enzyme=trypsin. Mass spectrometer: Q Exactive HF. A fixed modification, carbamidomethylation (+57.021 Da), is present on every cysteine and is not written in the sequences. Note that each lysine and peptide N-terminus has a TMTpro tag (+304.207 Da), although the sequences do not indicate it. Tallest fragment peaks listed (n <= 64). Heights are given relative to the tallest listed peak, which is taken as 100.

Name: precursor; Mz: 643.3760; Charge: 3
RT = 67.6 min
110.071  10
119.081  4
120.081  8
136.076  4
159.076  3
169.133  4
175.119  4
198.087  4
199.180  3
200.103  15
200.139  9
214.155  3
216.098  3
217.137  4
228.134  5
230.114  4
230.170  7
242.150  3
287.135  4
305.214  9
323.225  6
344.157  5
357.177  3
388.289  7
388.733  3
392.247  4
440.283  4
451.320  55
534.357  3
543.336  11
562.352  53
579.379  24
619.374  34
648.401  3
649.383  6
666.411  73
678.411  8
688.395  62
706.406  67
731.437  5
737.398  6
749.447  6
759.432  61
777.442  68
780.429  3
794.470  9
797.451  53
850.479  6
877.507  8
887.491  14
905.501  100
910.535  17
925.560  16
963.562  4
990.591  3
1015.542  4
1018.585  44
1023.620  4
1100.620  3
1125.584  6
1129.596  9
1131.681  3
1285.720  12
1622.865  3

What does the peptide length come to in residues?
Residues: 13.

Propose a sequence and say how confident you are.
SAVGSAQLLMSQK
Confidence: 0.99

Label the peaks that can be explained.
b(7) 905.50
y(3) 666.41
b(6) 777.44
b(5) 706.41
b(5)-H2O 688.40
b(6)-H2O 759.43
y(1) 451.32
y(4) 797.45
b(3) 562.35
b(8) 1018.59
b(4) 619.37
y(2) 579.38
y(5) 910.54
AQ internal 200.10
b(7)-H2O 887.49
intact tag 305.21
a(5) 678.41
a(7) 877.51
a(6) 749.45
y(3)-NH3 649.38
GSAQ internal 344.16
AVG internal 228.13
b(1) 392.25
SQ-H2O internal 198.09
SAQ internal 287.14
y(6) 1023.62
y(3)-H2O 648.40
SA internal 159.08
a(8) 990.59
y(4)-NH3 780.43
SQ internal 216.10
QL-CO internal 214.16
QL internal 242.15
a(3) 534.36

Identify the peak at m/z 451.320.
The peak at m/z 451.320 belongs to y(1), i.e. the last residue (K), charge 1+.

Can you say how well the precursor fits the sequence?
That is an error of +0.2 ppm, since the calculated m/z is 643.3759.

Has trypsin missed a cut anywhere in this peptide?
Missed sites: 0.